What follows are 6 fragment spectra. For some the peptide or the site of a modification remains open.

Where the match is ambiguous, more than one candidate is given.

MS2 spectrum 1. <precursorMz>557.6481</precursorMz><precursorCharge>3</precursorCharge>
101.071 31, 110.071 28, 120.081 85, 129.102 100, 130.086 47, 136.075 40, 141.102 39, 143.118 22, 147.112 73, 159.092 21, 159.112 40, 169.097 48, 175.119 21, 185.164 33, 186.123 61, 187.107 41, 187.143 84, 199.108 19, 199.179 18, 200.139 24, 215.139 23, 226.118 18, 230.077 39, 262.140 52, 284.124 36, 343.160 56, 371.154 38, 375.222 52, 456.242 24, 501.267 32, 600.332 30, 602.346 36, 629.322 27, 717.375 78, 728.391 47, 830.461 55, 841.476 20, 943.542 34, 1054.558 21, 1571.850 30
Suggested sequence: VSDK(+57.02)IQLIDNLLDK
Estimated probability: 70%
Observed mass: 1669.922 Da
Identified fragments:
imm. Q	101.071
y1-H2O	129.102
y1-NH3	130.086
y1	147.112
a2	159.112
b2-H2O	169.097
b2	187.107
int(DN)	230.077
y2	262.140
b3-H2O	284.124
int(IDN)	343.160
y3	375.222
int(LIDN)	456.242
int(SDK(+57.02)I)	501.267
b5	600.332
y5	602.346
y6	717.375
b6	728.391
y7	830.461
b7	841.476
y8	943.542
y13	1571.850

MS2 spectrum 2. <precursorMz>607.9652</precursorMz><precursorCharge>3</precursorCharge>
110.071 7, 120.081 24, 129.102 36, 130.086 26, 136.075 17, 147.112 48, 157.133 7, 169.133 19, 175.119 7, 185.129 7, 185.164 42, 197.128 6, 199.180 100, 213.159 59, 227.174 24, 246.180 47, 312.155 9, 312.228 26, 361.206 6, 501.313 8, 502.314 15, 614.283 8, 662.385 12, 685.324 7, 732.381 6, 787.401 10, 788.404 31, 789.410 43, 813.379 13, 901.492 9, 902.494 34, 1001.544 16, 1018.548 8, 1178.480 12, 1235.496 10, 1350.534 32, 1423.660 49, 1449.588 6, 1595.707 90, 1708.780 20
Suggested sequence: LLGN(+0.98)GRVEAQC(+57.02)FDDVK
Estimated probability: 70%
Lower-ranked matches: LLGNGRVEAQ(+0.98)C(+57.02)FDDVK (10%)
The site of the modification is ambiguous.
Observed mass: 1820.874 Da
Identified fragments for the leading candidate:
imm. F	120.081
y1-H2O	129.102
y1-NH3	130.086
y1	147.112
a2	199.180
b2	227.174
y2	246.180
y5 2+	312.155
y3	361.206
y12	1423.660
y14	1595.707
y15	1708.780

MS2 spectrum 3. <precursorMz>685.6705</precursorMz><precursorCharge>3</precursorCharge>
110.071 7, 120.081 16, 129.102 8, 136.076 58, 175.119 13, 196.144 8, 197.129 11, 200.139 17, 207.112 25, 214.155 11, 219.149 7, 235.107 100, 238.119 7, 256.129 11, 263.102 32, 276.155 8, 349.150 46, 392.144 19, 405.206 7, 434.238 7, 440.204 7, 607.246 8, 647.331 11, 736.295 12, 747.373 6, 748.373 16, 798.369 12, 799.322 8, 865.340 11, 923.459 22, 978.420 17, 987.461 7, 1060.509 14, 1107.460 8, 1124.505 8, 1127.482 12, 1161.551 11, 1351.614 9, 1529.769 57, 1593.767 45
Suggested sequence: LIDITKDFELEESDEEK selected as M+2
Estimated probability: 90%
Observed mass: 2053.990 Da (M+2 peak)
Identified fragments:
imm. F	120.081
y1-H2O	129.102
y2	276.155
y5	607.246
y6	736.295
y7	865.340
y8	978.420
y9	1107.460

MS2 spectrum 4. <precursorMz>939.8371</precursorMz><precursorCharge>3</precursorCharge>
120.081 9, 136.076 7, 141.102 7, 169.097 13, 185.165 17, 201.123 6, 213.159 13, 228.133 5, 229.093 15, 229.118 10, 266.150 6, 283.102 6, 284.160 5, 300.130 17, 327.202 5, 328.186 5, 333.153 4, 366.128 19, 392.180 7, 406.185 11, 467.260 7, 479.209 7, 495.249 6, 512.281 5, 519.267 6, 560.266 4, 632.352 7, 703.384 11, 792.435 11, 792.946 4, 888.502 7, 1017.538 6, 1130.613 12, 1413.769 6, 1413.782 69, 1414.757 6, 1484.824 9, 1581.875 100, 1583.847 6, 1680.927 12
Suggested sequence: VLNNAFSYDLVPAPSVIEK(+57.02)ALLAC(+57.02)R
Estimated probability: 75%
Observed mass: 2816.489 Da
Identified fragments:
imm. F	120.081
imm. Y	136.076
int(PA-CO)	141.102
int(PA)	169.097
a2	185.165
int(DL-CO)	201.123
b2	213.159
int(LN)	228.133
int(NN)	229.093
int(DL)	229.118
int(PAP)	266.150
int(PSV)	284.160
int(NNA)	300.130
b3	327.202
int(DLV)	328.186
int(NAF)	333.153
int(SYD)	366.128
int(YDL)	392.180
y3	406.185
int(SYDL)	479.209
b5-NH3	495.249
b5	512.281
y4	519.267
y5	632.352
y6	703.384
y7	888.502
y8	1017.538
y9	1130.613
y12	1413.782
y13	1484.824
y14	1581.875
y15	1680.927

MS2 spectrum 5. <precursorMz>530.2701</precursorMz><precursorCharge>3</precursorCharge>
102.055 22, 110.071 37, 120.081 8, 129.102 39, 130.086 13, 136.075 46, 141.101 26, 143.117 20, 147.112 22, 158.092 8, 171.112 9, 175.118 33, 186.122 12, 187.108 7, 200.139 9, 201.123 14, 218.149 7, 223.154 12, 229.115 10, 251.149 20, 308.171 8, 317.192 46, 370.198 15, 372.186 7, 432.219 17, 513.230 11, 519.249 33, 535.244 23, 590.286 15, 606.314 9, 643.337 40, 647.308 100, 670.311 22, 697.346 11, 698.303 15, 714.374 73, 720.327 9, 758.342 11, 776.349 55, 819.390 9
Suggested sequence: K(+57.02)ADTGIAVEGASDAAR
Estimated probability: 35%
Lower-ranked matches: KAD(+57.02)TGIAVEGASDAAR (35%)
The site of the modification is ambiguous.
Observed mass: 1587.788 Da
Identified fragments for the leading candidate:
imm. E	102.055
int(GI-CO)	143.117
y1-NH3	158.092
int(GI)	171.112
y1	175.118
int(VE-CO)	201.123
int(VE)	229.115
y3	317.192
b3	372.186
y4	432.219
b5-NH3	513.230
y5	519.249
y6	590.286
b6	643.337
y7	647.308
b7-NH3	697.346
b7	714.374
y8-H2O	758.342
y8	776.349

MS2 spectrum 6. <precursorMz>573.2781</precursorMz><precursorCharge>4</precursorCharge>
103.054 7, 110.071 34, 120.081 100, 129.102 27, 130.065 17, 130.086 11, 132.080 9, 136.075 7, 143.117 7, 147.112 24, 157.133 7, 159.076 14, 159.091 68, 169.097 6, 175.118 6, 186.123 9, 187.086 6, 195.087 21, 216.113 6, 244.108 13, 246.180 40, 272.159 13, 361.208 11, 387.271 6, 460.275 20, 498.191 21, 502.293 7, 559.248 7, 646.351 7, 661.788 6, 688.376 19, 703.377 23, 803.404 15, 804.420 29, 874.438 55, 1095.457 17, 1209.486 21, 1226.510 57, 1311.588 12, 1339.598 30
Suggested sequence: HGSSEWNEK(+57.02)NLFTGWVDVK
Estimated probability: 65%
Observed mass: 2289.083 Da
Identified fragments:
imm. H	110.071
imm. F	120.081
y1-H2O	129.102
y1-NH3	130.086
y1	147.112
int(TG)	159.076
imm. W	159.091
b2	195.087
int(GW-CO)	216.113
int(GW)	244.108
y2	246.180
y3	361.208
y4	460.275
b5	498.191
y5	646.351
b11-NH3 2+	661.788
y6	703.377
y7	804.420
b9-NH3	1095.457
b10-NH3	1209.486
b10	1226.510
b11	1339.598

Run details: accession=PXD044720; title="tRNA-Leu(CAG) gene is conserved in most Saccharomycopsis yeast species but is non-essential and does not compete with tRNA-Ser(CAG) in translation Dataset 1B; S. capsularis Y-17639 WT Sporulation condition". Taxonomy: Saccharomycopsis capsularis. The study asks whether the conserved tRNA-Leu(CAG) gene in Saccharomycopsis yeasts contributes to translation of CUG codons as leucine, particularly in sporulation genes. This dataset holds proteomic peak lists from wild-type S. capsularis grown under sporulation conditions, used to detect the amino acid at CUG codon sites. Digestion protease: trypsin. These spectra were measured on Q Exactive. Fragments with a clear isotope pattern were recalculated as singly charged ions.